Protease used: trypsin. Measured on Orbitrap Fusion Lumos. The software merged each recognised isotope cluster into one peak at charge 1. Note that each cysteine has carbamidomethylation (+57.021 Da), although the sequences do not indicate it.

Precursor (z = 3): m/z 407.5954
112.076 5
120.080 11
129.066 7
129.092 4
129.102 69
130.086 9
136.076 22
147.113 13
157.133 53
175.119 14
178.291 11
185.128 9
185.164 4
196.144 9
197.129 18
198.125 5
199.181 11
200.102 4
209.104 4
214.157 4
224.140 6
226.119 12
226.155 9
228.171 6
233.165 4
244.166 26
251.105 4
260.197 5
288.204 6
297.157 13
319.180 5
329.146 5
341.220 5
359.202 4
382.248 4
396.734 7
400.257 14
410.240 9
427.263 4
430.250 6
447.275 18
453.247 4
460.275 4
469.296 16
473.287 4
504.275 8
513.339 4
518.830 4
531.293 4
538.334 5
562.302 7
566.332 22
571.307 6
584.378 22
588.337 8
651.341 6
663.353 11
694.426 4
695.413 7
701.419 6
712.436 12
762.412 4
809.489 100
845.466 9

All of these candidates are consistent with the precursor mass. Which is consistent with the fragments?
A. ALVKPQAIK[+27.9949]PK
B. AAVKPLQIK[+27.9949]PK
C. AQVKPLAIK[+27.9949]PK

A
The counts of b and y ions that match are 10 for A, 4 for B and 7 for C.

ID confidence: highly likely, 90%
Peak identities: y1 (147.113), y2 (244.166), y3 (400.257), y4 (513.339), y5 (584.378), y6 (712.436), y7 (809.489), y8++ (469.296), y9++ (518.830), b2 (185.128), y1-H2O (129.102), y1-NH3 (130.086), y2-H2O (226.155), y3-H2O (382.248), y6-NH3 (695.413), y7-NH3++ (396.734), a2 (157.133), internal PQ-CO (198.125), internal QA (200.102), internal PQ (226.119), internal VK (228.171), internal PQA (297.157), internal AIK[+27.9949] (341.220), internal PQAI (410.240), internal PQAIK[+27.9949] (566.332)